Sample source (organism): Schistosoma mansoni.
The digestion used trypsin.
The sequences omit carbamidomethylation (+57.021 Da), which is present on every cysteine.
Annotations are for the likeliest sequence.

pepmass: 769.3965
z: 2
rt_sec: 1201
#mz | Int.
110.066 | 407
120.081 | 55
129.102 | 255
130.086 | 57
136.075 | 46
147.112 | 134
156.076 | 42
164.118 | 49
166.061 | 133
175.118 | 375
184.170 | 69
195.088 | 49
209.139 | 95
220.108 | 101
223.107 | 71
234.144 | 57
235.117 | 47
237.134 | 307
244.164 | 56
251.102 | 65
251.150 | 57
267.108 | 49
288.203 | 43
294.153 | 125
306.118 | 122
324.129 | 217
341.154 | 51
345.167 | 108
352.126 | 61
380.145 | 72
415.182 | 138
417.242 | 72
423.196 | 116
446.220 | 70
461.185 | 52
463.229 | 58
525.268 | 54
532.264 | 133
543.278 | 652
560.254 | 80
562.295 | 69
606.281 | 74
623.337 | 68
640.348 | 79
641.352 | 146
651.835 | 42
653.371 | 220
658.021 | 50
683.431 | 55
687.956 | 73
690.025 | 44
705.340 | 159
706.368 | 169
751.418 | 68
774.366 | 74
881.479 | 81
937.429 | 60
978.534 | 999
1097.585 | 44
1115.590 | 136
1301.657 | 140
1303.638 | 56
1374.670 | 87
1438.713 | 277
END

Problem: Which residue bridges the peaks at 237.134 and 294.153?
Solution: Spacing 57.019 -> glycine (G), residue mass 57.021.

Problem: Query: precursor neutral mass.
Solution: Multiplying (m/z − 1.00728) by 2 gives a neutral mass of 1536.778 Da.

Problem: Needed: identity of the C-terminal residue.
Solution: Arginine (R).

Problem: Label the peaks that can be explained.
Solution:
- 175.118: y1
- 209.139: a2
- 237.134: b2
- 294.153: b3
- 306.118: internal-HGE-H2O
- 324.129: internal-HGE
- 417.242: y3
- 423.196: b4
- 461.185: internal-HGEH
- 463.229: internal-EHPV
- 532.264: a5
- 560.254: b5
- 562.295: internal-PVEHV
- 653.371: y5
- 881.479: y7
- 978.534: y8
- 1097.585: y9-H2O
- 1115.590: y9
- 1301.657: y11
- 1438.713: y12

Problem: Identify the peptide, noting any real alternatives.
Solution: VHGEHPVEHVIER
Match confidence: 0.99
Alternatives: none in contention